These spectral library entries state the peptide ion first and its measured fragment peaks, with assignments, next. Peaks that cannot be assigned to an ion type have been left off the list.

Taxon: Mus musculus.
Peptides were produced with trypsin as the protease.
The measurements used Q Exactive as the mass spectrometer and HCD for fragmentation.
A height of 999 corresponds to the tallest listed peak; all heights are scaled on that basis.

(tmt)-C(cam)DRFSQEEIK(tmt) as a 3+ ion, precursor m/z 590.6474
101.0715 76 imm. Q
102.0555 56 imm. E
112.0873 25 imm. R-NH3
120.0812 142 imm. F
230.1704 999 tag ion
331.1681 49 b3++
376.2760 458 y1
390.2011 61 b1
489.3600 185 y2
505.2278 150 b2
576.7686 100 b7++
584.6437 26 precursor-H2O+++
600.3919 45 y3-H2O
618.4025 103 y3
633.3569 73 y8++
641.2899 105 b8++
644.3026 132 b3-NH3
697.8326 24 b9++
729.4338 26 y4-H2O
747.4445 76 y4
791.3715 61 b4-NH3
878.4047 28 b5-NH3
1281.5740 40 b8
Certainty: very high

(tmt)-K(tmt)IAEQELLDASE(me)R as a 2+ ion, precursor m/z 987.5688
112.0875 37 imm. R-NH3
157.1084 11 y1-H2O
158.0927 48 y1-NH3
159.0766 13 int(AS)
175.1193 251 y1
203.1030 28 int(SE(me)-CO)
230.1706 458 tag ion
231.0979 32 int(SE(me))
301.1513 59 y2-NH3
318.1782 33 y2
388.1834 41 y3-NH3
405.2098 40 y3
458.2365 57 y4-H2O
459.2171 43 y4-NH3
476.2471 999 y4
559.4339 95 a1
574.2480 29 y5-NH3
579.3511 256 b6++
587.4285 312 b1
591.2741 60 y5
635.8933 153 b7++
672.5187 46 a2
692.4356 51 b8++
700.5117 91 b2
704.3585 14 y6
741.4384 13 b9-NH3++
749.9484 147 b9++
771.5491 71 b3
785.4657 38 b10++
817.4431 67 y7
820.4770 32 b11-NH3++
872.6017 13 a4
873.6030 14 a4 isotope
900.5073 11 b12++
900.5930 106 b4
978.5627 33 precursor-H2O++
979.0615 77 precursor-NH3++
1028.6534 58 b5
1057.5211 26 y9-NH3
1074.5441 46 y9
1157.6953 113 b6
1270.7869 44 b7
1274.6265 60 y11
1383.8604 27 b8
1387.7050 70 y12
1498.8892 147 b9
Certainty: high